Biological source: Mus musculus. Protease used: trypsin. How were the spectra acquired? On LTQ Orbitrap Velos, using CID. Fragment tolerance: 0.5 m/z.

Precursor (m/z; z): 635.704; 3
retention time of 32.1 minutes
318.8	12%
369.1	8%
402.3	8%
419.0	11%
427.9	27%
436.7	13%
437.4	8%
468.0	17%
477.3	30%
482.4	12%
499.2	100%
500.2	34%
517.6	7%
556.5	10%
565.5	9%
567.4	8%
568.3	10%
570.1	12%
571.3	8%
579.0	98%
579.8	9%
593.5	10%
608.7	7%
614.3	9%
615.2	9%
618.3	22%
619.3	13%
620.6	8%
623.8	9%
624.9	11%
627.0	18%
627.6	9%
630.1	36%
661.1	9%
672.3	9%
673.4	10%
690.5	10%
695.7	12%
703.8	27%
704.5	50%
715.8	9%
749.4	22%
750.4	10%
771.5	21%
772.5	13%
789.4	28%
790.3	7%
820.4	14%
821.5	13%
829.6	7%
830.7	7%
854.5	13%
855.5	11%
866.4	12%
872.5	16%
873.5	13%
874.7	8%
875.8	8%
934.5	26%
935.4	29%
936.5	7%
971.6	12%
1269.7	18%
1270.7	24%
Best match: (+229.16)-LQGSGVTVNALHPGVAR - 0.99
Molecular formula: C80[13C]4H142N25[15N]O24; Calculated mass: 1904.0795 Da; Intensity explained: 48%; Backbone bonds with an ion: 10 of 16; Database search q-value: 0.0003; Protein match: Retinol dehydrogenase 13 (Rdh13, Q8CEE7); Protein's organism: Mus musculus; Residues the ladder does not order: L1-S4, G14-R17
Peak labels: 318.8 (y6++); 402.3 (y4); 468.0 (y9++); 477.3 (b8-H2O++); 499.2 (y5); 500.2 (y5 isotope); 517.6 (y10++); 568.3 (y11++); 579.0 (b10++); 615.2 (b4); 672.3 (b5); 703.8 (b12++); 749.4 (y7); 750.4 (y7 isotope); 771.5 (b6); 772.5 (b6 isotope); 820.4 (y8); 854.5 (b7-H2O); 872.5 (b7); 934.5 (y9); 971.6 (b8); 1269.7 (b11)